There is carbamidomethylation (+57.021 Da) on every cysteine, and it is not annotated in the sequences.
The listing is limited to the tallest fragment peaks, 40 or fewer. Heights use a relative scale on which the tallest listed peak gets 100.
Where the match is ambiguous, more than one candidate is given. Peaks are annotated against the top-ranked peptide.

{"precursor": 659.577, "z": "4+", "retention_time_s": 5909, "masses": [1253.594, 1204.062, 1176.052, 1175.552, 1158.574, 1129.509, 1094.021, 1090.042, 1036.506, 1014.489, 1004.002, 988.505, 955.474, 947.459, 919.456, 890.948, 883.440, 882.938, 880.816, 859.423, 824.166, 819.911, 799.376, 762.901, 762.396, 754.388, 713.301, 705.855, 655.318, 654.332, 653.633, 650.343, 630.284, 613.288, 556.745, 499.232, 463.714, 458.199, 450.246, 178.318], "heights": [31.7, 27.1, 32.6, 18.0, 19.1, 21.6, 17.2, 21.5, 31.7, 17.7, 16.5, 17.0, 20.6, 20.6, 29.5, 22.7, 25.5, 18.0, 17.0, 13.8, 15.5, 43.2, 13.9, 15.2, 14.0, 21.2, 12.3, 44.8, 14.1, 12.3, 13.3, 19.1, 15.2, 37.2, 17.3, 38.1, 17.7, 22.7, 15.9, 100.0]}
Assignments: 450.246 -> z4, 458.199 -> c4, 463.714 -> b9^2+, 499.232 -> b10^2+, 556.745 -> b11^2+, 613.288 -> b12^2+, 630.284 -> c6, 655.318 -> precursor-17^4+, 705.855 -> y12^2+, 754.388 -> z13^2+, 762.396 -> y13^2+, 762.901 -> y13^2+ iso1, 799.376 -> z7, 819.911 -> y14^2+, 882.938 -> z16^2+, 883.440 -> z16^2+ iso1, 890.948 -> y16^2+, 919.456 -> c17^2+, 947.459 -> z17^2+, 955.474 -> y17^2+, 1004.002 -> z18^2+, 1014.489 -> c10, 1036.506 -> c19^2+, 1090.042 -> z20^2+, 1094.021 -> c20^2+, 1129.509 -> c11, 1158.574 -> z21^2+, 1175.552 -> c21^2+, 1176.052 -> c21^2+ iso1, 1204.062 -> c22^2+, 1253.594 -> c23^2+
Sequence: TDSHATIEAADLPYHVVAYDYGVK [90%]
Molecular formula: C119H175N29O39
Theoretical neutral mass: 2634.2602 Da
Explained intensity: 77%
Bond coverage: 15 of 23

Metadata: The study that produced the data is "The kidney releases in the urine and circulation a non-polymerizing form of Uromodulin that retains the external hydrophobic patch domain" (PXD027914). Conditions of this sample: organism: Homo sapiens; method: Orbitrap Fusion Lumos, trypsin digest, EThcD. The proteins had been digested by trypsin. Frag. method: EThcD.